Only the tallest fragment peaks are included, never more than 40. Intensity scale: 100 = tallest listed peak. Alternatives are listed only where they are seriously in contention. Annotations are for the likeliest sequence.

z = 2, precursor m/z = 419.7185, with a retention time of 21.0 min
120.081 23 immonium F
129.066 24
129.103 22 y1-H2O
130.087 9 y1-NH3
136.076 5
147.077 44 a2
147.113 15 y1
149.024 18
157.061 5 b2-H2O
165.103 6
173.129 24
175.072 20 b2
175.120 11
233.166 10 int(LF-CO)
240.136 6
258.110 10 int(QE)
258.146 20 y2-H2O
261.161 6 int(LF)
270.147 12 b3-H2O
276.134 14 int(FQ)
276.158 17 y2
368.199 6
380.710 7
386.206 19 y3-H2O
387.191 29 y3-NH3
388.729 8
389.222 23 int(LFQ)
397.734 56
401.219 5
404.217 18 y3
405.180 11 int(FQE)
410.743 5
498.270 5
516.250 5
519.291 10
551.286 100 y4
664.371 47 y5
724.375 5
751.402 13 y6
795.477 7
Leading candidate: SSLFQEK, probability 0.99
Error: -0.9 ppm | Bonds covered: 6 of 6 | From protein: Egl nine homolog 1 (EGLN1, Q9GZT9) | Protein's organism: Homo sapiens | Order not shown by the fragments: none

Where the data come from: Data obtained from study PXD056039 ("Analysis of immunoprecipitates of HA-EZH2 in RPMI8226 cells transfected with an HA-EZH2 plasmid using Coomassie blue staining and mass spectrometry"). The origin of the sample is Homo sapiens. Proteolysis: trypsin. Spectra were acquired by HCD fragmentation; the instrument was LTQ Orbitrap.